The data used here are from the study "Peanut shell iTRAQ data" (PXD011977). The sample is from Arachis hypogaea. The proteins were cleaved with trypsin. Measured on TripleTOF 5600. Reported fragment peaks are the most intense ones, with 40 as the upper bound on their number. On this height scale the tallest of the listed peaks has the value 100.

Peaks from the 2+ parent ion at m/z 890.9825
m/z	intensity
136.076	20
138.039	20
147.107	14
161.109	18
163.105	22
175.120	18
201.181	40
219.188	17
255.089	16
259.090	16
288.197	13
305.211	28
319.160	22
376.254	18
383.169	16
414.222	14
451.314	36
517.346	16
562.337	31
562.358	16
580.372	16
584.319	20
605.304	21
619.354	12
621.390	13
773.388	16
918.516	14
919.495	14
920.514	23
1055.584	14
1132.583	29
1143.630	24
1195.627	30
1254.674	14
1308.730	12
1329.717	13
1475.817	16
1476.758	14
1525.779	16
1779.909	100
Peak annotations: 451.314 y1; 580.372 y2; 1143.630 y7; 1329.717 y8; 562.358 y2-H2O; 136.076 immonium Y; 305.211 cleaved tag
Likeliest peptide: (+304.21)-FWATYIDEK(+304.21), fairly confident
PTMs: an iTRAQ 8-plex tag on the N-terminus and an iTRAQ 8-plex tag on K9 | Precursor error: -8.6 ppm | Cleavages seen: 4 of 8 | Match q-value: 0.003 | Protein's organism: Arachis hypogaea | Precursor neutral mass: 1779.950 Da